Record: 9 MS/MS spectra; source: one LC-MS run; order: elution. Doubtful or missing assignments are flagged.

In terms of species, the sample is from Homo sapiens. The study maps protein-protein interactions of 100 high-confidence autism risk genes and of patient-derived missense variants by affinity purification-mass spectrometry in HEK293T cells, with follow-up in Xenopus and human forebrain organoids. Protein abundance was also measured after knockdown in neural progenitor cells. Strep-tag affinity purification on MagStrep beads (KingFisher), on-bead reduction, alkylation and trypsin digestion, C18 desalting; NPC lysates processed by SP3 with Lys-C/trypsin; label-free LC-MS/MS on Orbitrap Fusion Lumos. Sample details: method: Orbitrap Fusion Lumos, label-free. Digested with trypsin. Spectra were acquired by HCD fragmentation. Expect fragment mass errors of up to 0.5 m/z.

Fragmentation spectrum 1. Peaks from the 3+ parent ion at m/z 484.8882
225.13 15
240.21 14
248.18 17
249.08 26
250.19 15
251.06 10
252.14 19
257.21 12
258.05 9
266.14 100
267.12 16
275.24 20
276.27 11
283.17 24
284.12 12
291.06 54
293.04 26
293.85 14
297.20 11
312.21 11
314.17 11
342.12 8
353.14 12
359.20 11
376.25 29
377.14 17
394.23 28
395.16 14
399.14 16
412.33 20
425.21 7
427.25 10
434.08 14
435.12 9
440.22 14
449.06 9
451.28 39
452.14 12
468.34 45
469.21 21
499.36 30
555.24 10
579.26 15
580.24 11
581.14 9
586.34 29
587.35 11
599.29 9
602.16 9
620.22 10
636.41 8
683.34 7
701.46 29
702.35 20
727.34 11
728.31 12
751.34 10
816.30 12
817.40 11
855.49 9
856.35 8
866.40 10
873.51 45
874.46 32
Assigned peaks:
275.24	y2+ +KK
412.33	y3+ +H
499.36	y4+ +S
586.34	y5+ +S
701.46	y6+ +D
873.51	y8+ +GD
266.14	b2+ +HQ
291.06	b5++ +Q[Deamidated]GQ
257.21	y2-H2O+
683.34	y6-H2O+
248.18	b2-H2O+
425.21	b8-H2O++
587.35	y5+ M+1
874.46	y8+ M+1
Top candidate: HQQ[Deamidated]GQGDDSSHKK (weak, 50%) or HQQGQGDDSSHKK at M+1 (very weak, 35%) or HQ[Deamidated]QGQGDDSSHKK (very weak, 10%)
Taxon: Homo sapiens
Precursor neutral mass: 1451.643 Da

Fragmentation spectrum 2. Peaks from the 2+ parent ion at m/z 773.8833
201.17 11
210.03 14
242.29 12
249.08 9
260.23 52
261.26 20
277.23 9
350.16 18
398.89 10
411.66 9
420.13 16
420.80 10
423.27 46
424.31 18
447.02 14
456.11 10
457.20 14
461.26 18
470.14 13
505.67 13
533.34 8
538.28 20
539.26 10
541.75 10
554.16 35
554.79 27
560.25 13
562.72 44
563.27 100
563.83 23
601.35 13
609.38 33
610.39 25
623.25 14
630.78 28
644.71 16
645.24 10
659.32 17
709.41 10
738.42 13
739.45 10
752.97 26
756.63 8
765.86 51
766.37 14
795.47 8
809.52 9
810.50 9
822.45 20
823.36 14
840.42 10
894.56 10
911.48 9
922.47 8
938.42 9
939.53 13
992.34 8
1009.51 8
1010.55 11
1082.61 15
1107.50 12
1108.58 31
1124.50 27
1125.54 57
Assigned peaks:
260.23	y2+ +LK
423.27	y3+ +Y
538.28	y4+ +D
609.38	y5+ +A
809.52	y7+ +TV
457.20	b4+
601.35	b6+ +SG
738.42	b7+ +H
938.42	b9+ +TV
1009.51	b10+ +A
1124.50	b11+ +D
562.72	b11++
242.29	y2-H2O+
822.45	b8-NH3+
992.34	b10-NH3+
1107.50	b11-NH3+
765.86	p-NH3++
424.31	y3+ M+1
823.36	b8-NH3+ M+1
Top candidate: [Carbamyl]-RAGESGHTVADYLK (very weak, 30%)
Precursor neutral mass: 1545.752 Da

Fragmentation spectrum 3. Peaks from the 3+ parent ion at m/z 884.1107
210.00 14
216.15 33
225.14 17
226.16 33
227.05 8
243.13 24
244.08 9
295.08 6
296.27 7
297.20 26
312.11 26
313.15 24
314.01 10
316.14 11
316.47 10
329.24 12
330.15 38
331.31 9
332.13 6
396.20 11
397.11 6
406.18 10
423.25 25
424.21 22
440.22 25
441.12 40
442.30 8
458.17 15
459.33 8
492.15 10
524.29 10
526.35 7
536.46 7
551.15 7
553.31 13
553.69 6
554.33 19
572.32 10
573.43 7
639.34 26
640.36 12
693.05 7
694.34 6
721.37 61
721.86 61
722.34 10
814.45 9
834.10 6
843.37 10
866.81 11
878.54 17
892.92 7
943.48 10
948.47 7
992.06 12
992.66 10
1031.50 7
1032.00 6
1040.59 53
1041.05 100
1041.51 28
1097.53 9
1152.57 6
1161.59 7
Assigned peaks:
572.32	y4+
814.45	y6+ +LE
943.48	y7+ +E
693.05	y11++
721.37	y12++ +G
843.37	y14++ +QN[Deamidated]
892.92	y15++ +V
992.06	y17++ +AQ
1040.59	y18++ +P
694.34	y18+++
1097.53	y19++ +L
1161.59	y20++ +Q
243.13	b2+ +QN
330.15	b3+ +S
458.17	b4+ +Q
834.10	y14-H2O++
225.14	b2-H2O+
226.16	b2-NH3+
312.11	b3-H2O+
440.22	b4-H2O+
553.31	b5-H2O+
948.47	b9-H2O+
441.12	b4-NH3+ or y3-H2O+
554.33	y4-H2O+ or b5-NH3+
Top candidate: QNSQLPAQVQN[Deamidated]GPSQEELEIQRR (moderate, 75%) or QNSQLPAQVQNGPSQEELEIQ[Deamidated]RR (very weak, 15%)
Positional isomers that this scan does not fully resolve.
Taxon: Homo sapiens
Precursor neutral mass: 2649.310 Da

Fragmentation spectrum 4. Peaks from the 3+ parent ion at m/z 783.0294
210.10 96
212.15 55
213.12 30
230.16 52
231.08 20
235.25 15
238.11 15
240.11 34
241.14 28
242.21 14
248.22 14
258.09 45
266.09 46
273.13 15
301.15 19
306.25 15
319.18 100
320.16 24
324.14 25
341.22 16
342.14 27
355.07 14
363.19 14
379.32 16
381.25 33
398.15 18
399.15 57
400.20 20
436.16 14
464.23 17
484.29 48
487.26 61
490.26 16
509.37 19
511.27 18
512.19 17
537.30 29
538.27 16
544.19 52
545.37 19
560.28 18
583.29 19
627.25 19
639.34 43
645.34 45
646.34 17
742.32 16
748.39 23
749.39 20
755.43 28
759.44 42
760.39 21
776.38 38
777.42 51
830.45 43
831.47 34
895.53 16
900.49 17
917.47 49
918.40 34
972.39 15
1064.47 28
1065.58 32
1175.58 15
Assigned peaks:
319.18	y2+ +HY
487.26	y4+ +PA
544.19	y5+ +G
645.34	y6+ +T
830.45	y8+ +AN
917.47	y9+ +S
1064.47	y10+ +F
258.09	b2+ +QE
301.15	y2-H2O+
742.32	y7-NH3+
1175.58	y11-NH3+
240.11	b2-H2O+
341.22	b3-H2O+
342.14	b3-NH3+
398.15	b4-H2O+
399.15	b4-NH3+
511.27	b5-H2O+
639.34	b7-H2O+
230.16	a2+
583.29	b6-NH3+ or y16+++
759.44	y7+ or b14++
400.20	b4-NH3+ M+1
545.37	y5+ M+1
646.34	y6+ M+1
918.40	y9+ M+1
Top candidate: QETGIAGHPTYQFSANTGPAHY (strong, 90%)
Theoretical neutral mass: 2346.0665 Da
Precursor error: -0.1 ppm
Matched intensity: 47%
Bond coverage: 8 of 21
Taxon: Homo sapiens
Precursor neutral mass: 2346.066 Da
Cleavage: one end was not made by the enzyme

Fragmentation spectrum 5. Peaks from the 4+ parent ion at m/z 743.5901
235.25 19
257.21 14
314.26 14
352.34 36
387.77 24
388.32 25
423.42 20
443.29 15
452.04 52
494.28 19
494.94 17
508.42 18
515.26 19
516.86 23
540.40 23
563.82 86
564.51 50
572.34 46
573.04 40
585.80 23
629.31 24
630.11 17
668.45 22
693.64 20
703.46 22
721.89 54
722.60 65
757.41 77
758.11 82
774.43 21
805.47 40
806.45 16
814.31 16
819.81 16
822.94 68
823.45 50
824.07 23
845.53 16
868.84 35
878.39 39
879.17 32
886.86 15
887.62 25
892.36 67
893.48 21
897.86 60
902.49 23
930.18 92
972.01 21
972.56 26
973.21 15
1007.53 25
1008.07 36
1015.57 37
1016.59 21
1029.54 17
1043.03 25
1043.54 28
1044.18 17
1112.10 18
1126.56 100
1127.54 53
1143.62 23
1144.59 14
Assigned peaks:
540.40	y4+
668.45	y5+ +Q
805.47	y6+ +H
892.36	y7+ +S
1126.56	y9+ +PH
563.82	y9++
693.64	y11++ +QM
757.41	y13++ +AG
822.94	y14++ +M
886.86	y15++ +Q
1007.53	y18++ +AGL
1043.03	y19++ +A
868.84	y23+++
897.86	y24+++ +S
930.18	y25+++ +P
1143.62	b22-H2O++
515.26	b10++ or y8++
629.31	y10++ or y16+++
972.01	y17++ or b19++
1029.54	y8+ or b10+
806.45	y6+ M+1
893.48	y7+ M+1
1127.54	y9+ M+1
Top candidate: LAPSFSFHAAGLQMAGQMPHSHQYSDR (strong, 90%)
Theoretical neutral mass: 2970.3654 Da
Precursor error: -11.5 ppm
Matched intensity: 45%
Bond coverage: 14 of 26
Taxon: Homo sapiens
Precursor neutral mass: 2970.331 Da

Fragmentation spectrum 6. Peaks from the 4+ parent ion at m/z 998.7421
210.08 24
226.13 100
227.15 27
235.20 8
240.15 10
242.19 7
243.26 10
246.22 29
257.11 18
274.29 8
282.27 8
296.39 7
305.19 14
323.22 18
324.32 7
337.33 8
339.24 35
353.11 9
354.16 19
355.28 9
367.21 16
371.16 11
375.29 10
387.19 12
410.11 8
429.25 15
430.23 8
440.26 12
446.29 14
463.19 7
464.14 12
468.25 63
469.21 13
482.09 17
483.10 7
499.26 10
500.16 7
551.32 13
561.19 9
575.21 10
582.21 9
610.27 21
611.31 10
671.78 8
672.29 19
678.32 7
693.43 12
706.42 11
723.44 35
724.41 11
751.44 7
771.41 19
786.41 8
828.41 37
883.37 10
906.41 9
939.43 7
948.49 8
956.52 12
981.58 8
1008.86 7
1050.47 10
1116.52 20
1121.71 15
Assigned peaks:
246.22	y2+ +AR
375.29	y3+ +E
446.29	y4+ +A
575.21	y5+ +E
771.41	y7+ +PV
828.41	y8+ +G
956.52	y9+ +Q
1116.52	y10+ +C[Carbamidomethyl]
671.78	y12++ +PE
282.27	b3+ +IAP
353.11	b4+ +A
226.13	b5++ +P
551.32	b6+ +T
468.25	b10++
429.25	y4-NH3+
939.43	y9-NH3+
Top candidate: IAPAPTPTDAEGLPQQQQLPQLEPQPEC[Carbamidomethyl]QGPVEAEAR at M+1 (moderate, 70%)
Precursor neutral mass: 3990.939 Da (M+1 peak)

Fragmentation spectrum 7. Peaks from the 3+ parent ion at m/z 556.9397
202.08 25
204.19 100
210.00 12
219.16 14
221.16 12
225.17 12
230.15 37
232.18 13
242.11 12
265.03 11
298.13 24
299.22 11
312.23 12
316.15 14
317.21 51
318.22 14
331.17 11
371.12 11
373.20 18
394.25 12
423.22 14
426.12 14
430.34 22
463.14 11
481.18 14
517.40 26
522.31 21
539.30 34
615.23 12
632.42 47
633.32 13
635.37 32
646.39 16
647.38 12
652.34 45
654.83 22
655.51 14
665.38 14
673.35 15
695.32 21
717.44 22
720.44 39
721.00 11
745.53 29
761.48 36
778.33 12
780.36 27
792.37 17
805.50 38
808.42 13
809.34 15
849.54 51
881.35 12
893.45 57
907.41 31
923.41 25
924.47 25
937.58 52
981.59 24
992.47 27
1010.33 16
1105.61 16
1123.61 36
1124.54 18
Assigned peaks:
204.19	y2+ +GK
430.34	y4+ +LI
517.40	y5+ +S
632.42	y6+ +D
745.53	y7+ +I
373.20	y7++
654.83	y11++
720.44	y12++ +M
230.15	b1+ +[Carbamyl]-W
924.47	b6+
778.33	b5-NH3+
202.08	a1+
633.32	y6+ M+1
Top candidate: [Carbamyl]-WMDRYEIDSLIGK (strong, 85%)
Theoretical neutral mass: 1667.7977 Da
Precursor error: -0.3 ppm
Matched intensity: 28%
Bond coverage: 7 of 12
Taxon: Homo sapiens
Precursor neutral mass: 1667.797 Da

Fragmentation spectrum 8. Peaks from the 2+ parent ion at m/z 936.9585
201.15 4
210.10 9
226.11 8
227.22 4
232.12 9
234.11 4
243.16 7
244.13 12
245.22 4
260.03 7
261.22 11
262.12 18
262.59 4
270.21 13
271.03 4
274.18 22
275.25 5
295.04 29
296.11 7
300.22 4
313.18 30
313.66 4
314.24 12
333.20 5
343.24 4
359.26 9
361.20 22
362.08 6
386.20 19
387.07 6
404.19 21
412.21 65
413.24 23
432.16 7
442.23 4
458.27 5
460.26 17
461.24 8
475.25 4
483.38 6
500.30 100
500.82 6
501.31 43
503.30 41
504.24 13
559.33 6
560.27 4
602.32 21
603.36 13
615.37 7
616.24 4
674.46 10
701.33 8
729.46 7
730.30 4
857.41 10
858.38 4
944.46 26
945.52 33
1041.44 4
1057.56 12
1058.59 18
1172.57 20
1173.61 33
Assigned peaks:
274.18	y2+ +VR
500.30	y4+ +PE
615.37	y5+ +D
729.46	y6+ +N
857.41	y7+ +Q
944.46	y8+ +S
1057.56	y9+ +I
1172.57	y10+ +D
244.13	b2+ +[Carbamyl]-VT
404.19	b3+ +C[Carbamidomethyl]
503.30	b4+ +V
602.32	b5+ +V
701.33	b6+ +V
226.11	b2-H2O+
475.25	a4+
386.20	b3-H2O+ or y3-NH3+
504.24	b4+ M+1
730.30	y6+ M+1
858.38	y7+ M+1
Top candidate: [Carbamyl]-VTC[Carbamidomethyl]VVVDISQNDPEVR (strong, 90%)
Theoretical neutral mass: 1871.9047 Da
Precursor error: -1.2 ppm
Matched intensity: 39%
Bond coverage: 12 of 15
Precursor neutral mass: 1871.902 Da

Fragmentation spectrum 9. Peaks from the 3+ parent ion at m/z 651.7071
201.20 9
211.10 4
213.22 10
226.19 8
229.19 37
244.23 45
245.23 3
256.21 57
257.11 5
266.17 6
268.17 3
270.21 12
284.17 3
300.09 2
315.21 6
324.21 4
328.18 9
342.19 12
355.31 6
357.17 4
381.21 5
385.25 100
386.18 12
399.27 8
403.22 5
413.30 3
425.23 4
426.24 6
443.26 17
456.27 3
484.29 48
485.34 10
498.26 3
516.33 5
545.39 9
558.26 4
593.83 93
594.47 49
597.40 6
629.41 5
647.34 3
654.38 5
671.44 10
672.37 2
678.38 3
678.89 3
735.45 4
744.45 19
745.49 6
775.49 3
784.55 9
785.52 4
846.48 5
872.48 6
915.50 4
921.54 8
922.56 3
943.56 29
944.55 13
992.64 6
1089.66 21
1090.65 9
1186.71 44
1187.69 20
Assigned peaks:
244.23	y2+ +PK
315.21	y3+ +A
443.26	y4+ +Q
558.26	y5+ +D
671.44	y6+ +L
784.55	y7+ +I
921.54	y8+ +H
992.64	y9+ +A
1089.66	y10+ +P
545.39	y10++
1186.71	y11+ +P
593.83	y11++
678.89	y13++ +GI
735.45	y14++ +L
256.21	b2+ +[Carbamyl]-IV
385.25	b3+ +E
484.29	b4+ +V
597.40	b5+ +L
226.19	y2-H2O+
426.24	y4-NH3+
943.56	b9-H2O+
357.17	a3+
386.18	b3+ M+1
485.34	b4+ M+1
672.37	y6+ M+1
785.52	y7+ M+1
922.56	y8+ M+1
944.55	b9-H2O+ M+1
1090.65	y10+ M+1
1187.69	y11+ M+1
Top candidate: [Carbamyl]-IVEVLGIPPAHILDQAPK (strong, 90%)
Theoretical neutral mass: 1952.1095 Da
Precursor error: -5.1 ppm
Matched intensity: 70%
Bond coverage: 14 of 17
Taxon: Homo sapiens
Precursor neutral mass: 1952.099 Da